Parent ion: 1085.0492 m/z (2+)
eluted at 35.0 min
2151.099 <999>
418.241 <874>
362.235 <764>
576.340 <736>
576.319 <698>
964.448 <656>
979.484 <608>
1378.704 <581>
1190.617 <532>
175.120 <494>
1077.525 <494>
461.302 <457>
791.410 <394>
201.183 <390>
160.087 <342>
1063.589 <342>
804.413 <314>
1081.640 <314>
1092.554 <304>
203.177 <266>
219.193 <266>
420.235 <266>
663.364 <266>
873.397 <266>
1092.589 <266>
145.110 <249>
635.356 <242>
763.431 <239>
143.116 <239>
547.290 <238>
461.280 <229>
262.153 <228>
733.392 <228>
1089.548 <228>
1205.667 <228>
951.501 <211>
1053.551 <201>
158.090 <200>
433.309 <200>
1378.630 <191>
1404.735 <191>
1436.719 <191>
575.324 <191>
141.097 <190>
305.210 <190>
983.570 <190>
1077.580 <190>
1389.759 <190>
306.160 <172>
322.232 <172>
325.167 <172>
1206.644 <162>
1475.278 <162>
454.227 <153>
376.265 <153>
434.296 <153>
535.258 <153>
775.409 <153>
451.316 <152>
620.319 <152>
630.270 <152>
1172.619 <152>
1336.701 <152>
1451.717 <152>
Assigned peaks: {"y1 +R": 175.120, "y2 +S": 262.153, "y4 +GV": 418.241, "y5 +E": 547.290, "y7 +SV": 733.392, "y8 +A": 804.413, "y9 +C[Carbamidomethyl]": 964.448, "y10 +L": 1077.525, "y11 +L": 1190.617, "y13 +GM": 1378.704, "b1 +[iTRAQ8plex]-G": 362.235, "b2 +V": 461.302, "b3 +D": 576.319, "b4 +S": 663.364, "b5 +Q": 791.410, "b7 +GM": 979.484, "b8 +L": 1092.554, "b9 +L": 1205.667, "b11 +C[Carbamidomethyl]A": 1436.719, "y1-NH3": 158.090, "y11-H2O": 1172.619, "a2": 433.309, "a5": 763.431}
Match: [iTRAQ8plex]-GVDSQGMLLC[Carbamidomethyl]ASVEGVSR
Chance of being right: 99%
Mods: an iTRAQ 8-plex tag on the N-terminus and carbamidomethylation on C10
Formula: C82[13C]7H153N26[15N]O31S2
Matched intensity: 48%
Taxon: Mus musculus
Neutral mass: 2168.084 Da
Residues whose order the peaks leave open: G6-M7, S12-V13, G15-V16

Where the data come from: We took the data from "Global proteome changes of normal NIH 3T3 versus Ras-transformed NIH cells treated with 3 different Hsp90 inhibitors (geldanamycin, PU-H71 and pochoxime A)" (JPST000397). Derived from Mus musculus. Recorded for this sample: material: cultured fibroblast cells; time: 24 h treatment; medium: DMEM with 10% fetal bovine serum; mixed in run: normal NIH-3T3 and Ras-transformed NIH-3T3 cells treated with vehicle (DMSO), geldanamycin, PU-H71 or pochoxime A. The sample was digested using trypsin. MS used: TripleTOF 5600.